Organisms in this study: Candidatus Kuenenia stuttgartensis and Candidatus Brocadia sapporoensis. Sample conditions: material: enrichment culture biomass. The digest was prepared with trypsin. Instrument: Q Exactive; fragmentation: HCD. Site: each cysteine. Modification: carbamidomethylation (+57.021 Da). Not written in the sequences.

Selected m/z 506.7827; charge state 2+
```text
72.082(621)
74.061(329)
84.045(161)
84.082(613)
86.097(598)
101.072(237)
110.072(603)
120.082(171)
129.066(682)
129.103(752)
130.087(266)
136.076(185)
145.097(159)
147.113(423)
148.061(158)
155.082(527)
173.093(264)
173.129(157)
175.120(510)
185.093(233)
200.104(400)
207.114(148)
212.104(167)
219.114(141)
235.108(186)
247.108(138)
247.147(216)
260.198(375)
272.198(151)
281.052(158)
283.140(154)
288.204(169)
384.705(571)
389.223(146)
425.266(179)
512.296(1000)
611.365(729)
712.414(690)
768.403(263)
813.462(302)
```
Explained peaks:
m/z 175.12: y1 +R
m/z 288.20: y2 +L
m/z 425.27: y3 +H
m/z 512.30: y4 +S
m/z 611.37: y5 +V
m/z 712.41: y6 +T
m/z 813.46: y7 +T
m/z 129.07: b2 +AG
m/z 200.10: b3 +A
m/z 283.14: b4-H2O
m/z 101.07: a2
m/z 145.10: int AT-CO
m/z 155.08: int AT-H2O
m/z 173.09: int AT
m/z 72.08: immonium V
m/z 74.06: immonium T
m/z 86.10: immonium L/I
m/z 110.07: immonium H
Peptide: AGATTVSHLR [99%]
Modified residues: none
Elemental formula: C42H73N15O14
Theoretical neutral mass: 1011.5461 Da
Error: +4.6 ppm
Bonds covered: 8 of 9
Protein: Pyruvate:ferredoxin (Flavodoxin) oxidoreductase (nifJ, Q1Q552)
Organism: Kuenenia stuttgartiensis
Measured neutral mass: 1011.551 Da